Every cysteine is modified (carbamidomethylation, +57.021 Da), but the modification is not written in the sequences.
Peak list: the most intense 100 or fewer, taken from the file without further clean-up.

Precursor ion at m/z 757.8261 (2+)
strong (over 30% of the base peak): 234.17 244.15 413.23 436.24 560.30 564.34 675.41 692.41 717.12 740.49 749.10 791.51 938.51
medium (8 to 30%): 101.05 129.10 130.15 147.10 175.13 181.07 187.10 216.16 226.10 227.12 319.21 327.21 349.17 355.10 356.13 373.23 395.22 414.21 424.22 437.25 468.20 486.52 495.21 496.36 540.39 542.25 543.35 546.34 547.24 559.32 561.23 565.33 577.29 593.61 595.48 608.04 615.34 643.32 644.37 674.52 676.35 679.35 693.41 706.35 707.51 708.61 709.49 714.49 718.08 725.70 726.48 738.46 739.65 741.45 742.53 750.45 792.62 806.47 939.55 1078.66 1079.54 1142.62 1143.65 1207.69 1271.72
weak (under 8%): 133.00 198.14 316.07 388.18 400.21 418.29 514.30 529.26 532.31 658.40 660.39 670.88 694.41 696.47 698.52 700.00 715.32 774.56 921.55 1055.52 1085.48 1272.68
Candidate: QDEGM[+15.9949]FVQQSDSK (prob. 99%)
Modified residues: oxidation on M5 | Share of listed intensity explained: 53% | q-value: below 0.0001 | From protein: Ribosomal protein RPL6 (RPL6, S8EXW9) | Position in protein: 219-231 | Precursor neutral mass: 1513.638 Da | Stretches of unproven order: Q1-D2
Interpreted peaks: 101.05 (a_1); 129.10 (y_1-18); 147.10 (y_1); 216.16 (a_2 or y_2-18); 226.10 (b_2-18); 234.17 (y_2); 244.15 (b_2); 349.17 (y_3); 355.10 (b_3-18); 356.13 (b_3-17); 373.23 (b_3); 413.23 (b_4-17); 414.21 (b_4-17 13C); 418.29 (y_4-18); 436.24 (y_4); 437.25 (y_4 13C); 546.34 (y_5-18); 559.32 (b_5-18); 560.30 (b_5-17); 561.23 (b_5-17 13C); 564.34 (y_5); 565.33 (y_5 13C); 577.29 (b_5); 692.41 (y_6); 693.41 (y_6 13C); 706.35 (b_6-18); 749.10 (p-18^2+); 774.56 (y_7-17); 791.51 (y_7); 792.62 (y_7 13C); 921.55 (y_8-17); 938.51 (y_8); 939.55 (y_8 13C); 1085.48 (y_9); 1142.62 (y_10); 1143.65 (y_10 13C); 1271.72 (y_11); 1272.68 (y_11 13C)

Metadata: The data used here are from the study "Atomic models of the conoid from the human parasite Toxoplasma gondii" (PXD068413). Sampled organism(s): Toxoplasma gondii. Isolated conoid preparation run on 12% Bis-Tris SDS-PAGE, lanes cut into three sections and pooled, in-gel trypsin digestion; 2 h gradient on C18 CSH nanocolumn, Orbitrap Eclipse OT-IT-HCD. The peptides result from digestion with trypsin. The mass spectrometer used for acquisition was Orbitrap Eclipse. MS2 resolution: low (0.5 m/z tolerance).